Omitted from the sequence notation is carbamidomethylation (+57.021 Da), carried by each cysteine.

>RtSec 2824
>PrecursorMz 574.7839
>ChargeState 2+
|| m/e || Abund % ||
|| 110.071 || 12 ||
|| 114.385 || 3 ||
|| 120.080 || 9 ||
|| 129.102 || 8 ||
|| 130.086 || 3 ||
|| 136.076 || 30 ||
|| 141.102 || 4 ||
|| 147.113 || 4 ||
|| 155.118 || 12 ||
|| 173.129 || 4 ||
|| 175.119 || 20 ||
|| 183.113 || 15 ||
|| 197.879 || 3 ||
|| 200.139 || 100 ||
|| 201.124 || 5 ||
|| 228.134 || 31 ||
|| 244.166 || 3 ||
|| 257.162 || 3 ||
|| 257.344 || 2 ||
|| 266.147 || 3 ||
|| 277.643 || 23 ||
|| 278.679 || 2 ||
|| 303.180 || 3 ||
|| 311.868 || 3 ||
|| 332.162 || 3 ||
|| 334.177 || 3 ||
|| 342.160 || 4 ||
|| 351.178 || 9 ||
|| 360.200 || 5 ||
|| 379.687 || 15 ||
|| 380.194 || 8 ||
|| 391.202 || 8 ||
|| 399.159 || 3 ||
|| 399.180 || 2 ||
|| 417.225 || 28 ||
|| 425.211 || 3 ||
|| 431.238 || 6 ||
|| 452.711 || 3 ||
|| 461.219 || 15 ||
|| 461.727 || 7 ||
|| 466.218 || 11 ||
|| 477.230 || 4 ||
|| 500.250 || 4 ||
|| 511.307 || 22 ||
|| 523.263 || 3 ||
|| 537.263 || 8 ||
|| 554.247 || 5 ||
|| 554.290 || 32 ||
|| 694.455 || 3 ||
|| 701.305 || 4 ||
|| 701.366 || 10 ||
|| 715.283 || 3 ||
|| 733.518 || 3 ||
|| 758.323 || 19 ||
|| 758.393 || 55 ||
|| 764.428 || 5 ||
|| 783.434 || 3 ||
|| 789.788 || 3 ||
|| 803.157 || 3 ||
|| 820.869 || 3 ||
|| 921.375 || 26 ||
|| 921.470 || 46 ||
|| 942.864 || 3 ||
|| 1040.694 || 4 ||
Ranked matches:
1) NLYGFHGGQR [99%]
PTMs: none; Formula: C51H73N17O14; Calculated mass: 1147.5523 Da; Precursor error: +0.8 ppm; Bonds covered: 8 of 9; Observed mass: 1147.553 Da
Matched peaks: 110.071 immonium H; 120.080 immonium F; 136.076 immonium Y; 175.119 y1; 200.139 a2; 228.134 b2; 277.643 y5++; 303.180 y2; 334.177 internal LYG; 351.178 y6++; 360.200 y3; 379.687 y7++; 391.202 b3; 399.180 internal GFHG; 417.225 y4; 452.711 y8-NH3++; 461.219 y8++; 537.263 y5-NH3; 554.290 y5

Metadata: The material is from Homo sapiens. Conditions of this sample: clinical group: histologically normal; time: adult; material: adrenal gland; extract: SDS-PAGE gel protein fractionation; method: gel fractionation, LTQ Orbitrap Elite; fraction: 03. The experiment used HCD for fragmentation.